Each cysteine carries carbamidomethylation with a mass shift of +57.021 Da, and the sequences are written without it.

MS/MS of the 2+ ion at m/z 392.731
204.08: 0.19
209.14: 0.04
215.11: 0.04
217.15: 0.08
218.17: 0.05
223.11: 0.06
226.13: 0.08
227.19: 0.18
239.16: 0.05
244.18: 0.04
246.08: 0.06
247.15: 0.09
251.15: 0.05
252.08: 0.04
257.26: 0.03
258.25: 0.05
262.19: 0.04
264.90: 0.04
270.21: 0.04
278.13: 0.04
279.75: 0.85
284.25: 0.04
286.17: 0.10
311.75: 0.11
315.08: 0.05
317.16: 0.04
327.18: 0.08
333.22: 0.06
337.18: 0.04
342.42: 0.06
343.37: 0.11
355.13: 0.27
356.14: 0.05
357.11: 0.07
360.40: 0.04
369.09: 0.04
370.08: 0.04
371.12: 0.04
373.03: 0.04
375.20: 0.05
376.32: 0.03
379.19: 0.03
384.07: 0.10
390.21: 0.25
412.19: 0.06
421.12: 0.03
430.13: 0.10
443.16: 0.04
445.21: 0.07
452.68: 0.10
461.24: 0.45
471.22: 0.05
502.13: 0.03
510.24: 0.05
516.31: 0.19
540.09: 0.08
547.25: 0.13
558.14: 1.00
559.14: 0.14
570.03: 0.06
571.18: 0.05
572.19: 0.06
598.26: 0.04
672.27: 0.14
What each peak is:
204.08	y2 +GK
333.22	y3 +E
390.21	y4 +G
461.24	y5 +A
558.14	y6 +P
279.75	y6²⁺
227.19	b2 +LI
209.14	b2-H2O
384.07	parent-H2O²⁺
559.14	y6 isotope
Best hit: LIPAGEGK (99%)
Mods: none
Molecular formula: C35H61N9O11
Monoisotopic mass: 783.4491 Da
Intensity explained: 48%
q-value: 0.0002
Organism: Bacillus subtilis
Measured neutral mass: 783.447 Da
Residues whose order the peaks leave open: G7-K8

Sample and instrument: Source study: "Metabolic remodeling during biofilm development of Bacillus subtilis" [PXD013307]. The sample analysed here came from Bacillus subtilis subsp. subtilis NCIB 3610 = ATCC 6051 = DSM 10. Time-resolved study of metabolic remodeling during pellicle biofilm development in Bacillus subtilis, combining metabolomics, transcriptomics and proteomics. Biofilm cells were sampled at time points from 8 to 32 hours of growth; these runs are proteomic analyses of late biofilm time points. Experimental condition: strain: NCIB 3610; material: pellicle biofilm cells; time: 32 h. Protease: trypsin. Fragmentation method: HCD. The fragment scans are low resolution (about ±0.5 m/z).